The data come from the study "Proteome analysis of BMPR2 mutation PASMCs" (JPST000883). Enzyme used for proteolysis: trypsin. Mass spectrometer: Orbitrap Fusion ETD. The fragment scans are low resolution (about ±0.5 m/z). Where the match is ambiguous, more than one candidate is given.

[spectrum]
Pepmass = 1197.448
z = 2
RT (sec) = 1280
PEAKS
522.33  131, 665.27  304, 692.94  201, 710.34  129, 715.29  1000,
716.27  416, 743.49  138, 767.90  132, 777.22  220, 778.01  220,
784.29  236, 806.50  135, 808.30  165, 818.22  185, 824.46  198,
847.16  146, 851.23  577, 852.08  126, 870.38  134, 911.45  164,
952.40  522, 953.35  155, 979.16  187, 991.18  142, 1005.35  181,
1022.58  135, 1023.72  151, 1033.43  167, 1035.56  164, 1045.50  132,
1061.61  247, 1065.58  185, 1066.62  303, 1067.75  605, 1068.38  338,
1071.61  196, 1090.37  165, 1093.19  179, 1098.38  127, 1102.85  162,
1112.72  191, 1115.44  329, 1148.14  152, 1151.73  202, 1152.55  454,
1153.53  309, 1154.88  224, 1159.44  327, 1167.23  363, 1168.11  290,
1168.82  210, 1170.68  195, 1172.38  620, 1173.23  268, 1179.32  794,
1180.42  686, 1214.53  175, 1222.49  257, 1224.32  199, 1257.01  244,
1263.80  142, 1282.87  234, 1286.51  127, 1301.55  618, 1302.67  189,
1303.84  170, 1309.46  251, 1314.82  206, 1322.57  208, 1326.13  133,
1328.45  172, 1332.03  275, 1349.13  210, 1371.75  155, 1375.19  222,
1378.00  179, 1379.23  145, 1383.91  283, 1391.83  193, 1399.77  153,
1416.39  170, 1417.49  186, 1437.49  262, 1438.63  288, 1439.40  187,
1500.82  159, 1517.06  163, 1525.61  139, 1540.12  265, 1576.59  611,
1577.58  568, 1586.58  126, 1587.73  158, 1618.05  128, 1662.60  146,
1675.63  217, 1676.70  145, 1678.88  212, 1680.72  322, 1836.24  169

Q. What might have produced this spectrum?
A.
1. C[Carbamidomethyl]VNGQC[Carbamidomethyl]VC[Carbamidomethyl]DEGYTGEDC[Carbamidomethyl]SQR	high, 99%

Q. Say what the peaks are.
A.
y5	665.27
b7	818.22
y7	851.23
y7 M+1	852.08
y8	952.40
y8 M+1	953.35
y18 2+	1067.75
y9-NH3	1098.38
y9	1115.44
y10	1172.38
y10 M+1	1173.23
b10	1222.49
y11	1301.55
y11 M+1	1302.67
y12	1416.39
y12 M+1	1417.49
b13-H2O	1525.61
y13	1576.59
y13 M+1	1577.58
y14	1675.63
y14 M+1	1676.70

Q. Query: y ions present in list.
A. y5, y7, y8, y9, y10, y11, y12, y13, y14 and y18.

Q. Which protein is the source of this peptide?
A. Tenascin (Tnc, Q80YX1), residues 418 to 437.